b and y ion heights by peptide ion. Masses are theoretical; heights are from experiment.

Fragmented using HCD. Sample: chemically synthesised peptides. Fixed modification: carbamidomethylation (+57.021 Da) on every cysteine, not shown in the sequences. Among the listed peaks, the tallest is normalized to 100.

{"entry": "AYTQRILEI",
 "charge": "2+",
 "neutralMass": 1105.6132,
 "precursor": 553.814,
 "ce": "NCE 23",
 "mz": [132.102,235.108,261.145,336.155,367.203,374.229,423.745,436.764,488.267,518.295,620.315,643.414,733.399,771.472,846.483,872.520,975.526],
 "intensity": [28.96,39.18,32.76,9.81,6.49,13.46,8.83,24.67,65.04,5.95,11.44,13.38,34.18,20.78,96.44,100.00,67.14],
 "assignment": ["y_1","b_2","y_2","b_3","b_6^2+","y_3","b_7^2+","y_7^2+","b_8^2+","y_8^2+","b_5","y_5","b_6","y_6","b_7","y_7","b_8"]}

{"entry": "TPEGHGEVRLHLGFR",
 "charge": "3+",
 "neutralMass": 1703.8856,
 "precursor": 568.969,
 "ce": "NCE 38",
 "mz": [175.119,199.108,322.187,328.150,379.209,449.772,492.293,499.306,563.828,592.338,629.352,660.868,663.849,689.379,742.436,753.900,802.426],
 "intensity": [61.77,48.12,4.02,4.21,12.10,4.14,15.88,46.19,6.57,79.25,13.99,39.55,6.22,100.00,15.00,84.18,22.00],
 "assignment": ["y_1","b_2","y_2","b_3","y_3","y_7^2+","y_4","y_8^2+","y_9^2+","y_10^2+","y_5","y_11^2+","b_12^2+","y_12^2+","y_6","y_13^2+","y_14^2+"]}

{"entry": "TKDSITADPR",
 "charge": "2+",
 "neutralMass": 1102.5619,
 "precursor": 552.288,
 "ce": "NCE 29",
 "mz": [175.119,230.150,272.172,345.177,432.209,501.764,545.293,559.283,646.341,672.367,717.378,759.400,832.405,874.427],
 "intensity": [1.56,7.90,100.00,3.88,1.58,1.03,4.92,6.37,1.33,1.80,0.97,4.55,45.97,15.53],
 "assignment": ["y_1","b_2","y_2","b_3","b_4","y_9^2+","b_5","y_5","b_6","y_6","b_7","y_7","b_8","y_8"]}

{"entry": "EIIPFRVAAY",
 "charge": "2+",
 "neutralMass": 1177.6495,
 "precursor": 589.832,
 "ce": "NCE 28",
 "mz": [182.081,243.134,253.118,324.155,356.218,412.227,463.777,468.769,499.295,579.325,726.393,756.440,823.446,855.509,926.546,936.530,997.583,1049.614],
 "intensity": [8.65,39.09,5.57,0.28,6.00,38.79,0.32,8.06,0.22,1.44,3.58,0.54,100.00,0.56,3.30,12.90,3.05,0.29],
 "assignment": ["y_1","b_2","y_2","y_3","b_3","y_7^2+","b_8^2+","y_8^2+","b_9^2+","y_5","y_6","b_6","y_7","b_7","b_8","y_8","b_9","y_9"]}

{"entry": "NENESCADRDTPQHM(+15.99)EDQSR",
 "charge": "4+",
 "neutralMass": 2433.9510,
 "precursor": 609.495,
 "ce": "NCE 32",
 "mz": [175.119,244.093,358.136,390.210,459.690,505.237,505.892,544.234,567.913,572.246,601.234,621.257,622.770,634.279,650.267,693.281,731.296,758.334,774.310,781.315,851.366,918.373,974.897],
 "intensity": [5.13,50.83,5.82,26.71,29.96,11.00,5.57,5.43,22.66,33.94,16.25,37.96,46.04,23.41,61.62,41.33,100.00,9.70,10.68,21.28,11.94,15.49,15.86],
 "assignment": ["y_1","b_2","b_3","y_3","y_7^2+","y_4","y_12^3+","y_13^3+","y_14^3+","y_9^2+","b_15^3+","y_15^3+","y_10^2+","y_5","y_16^3+","y_17^3+","y_18^3+","y_12^2+","y_19^3+","y_6","y_14^2+","y_7","y_16^2+"]}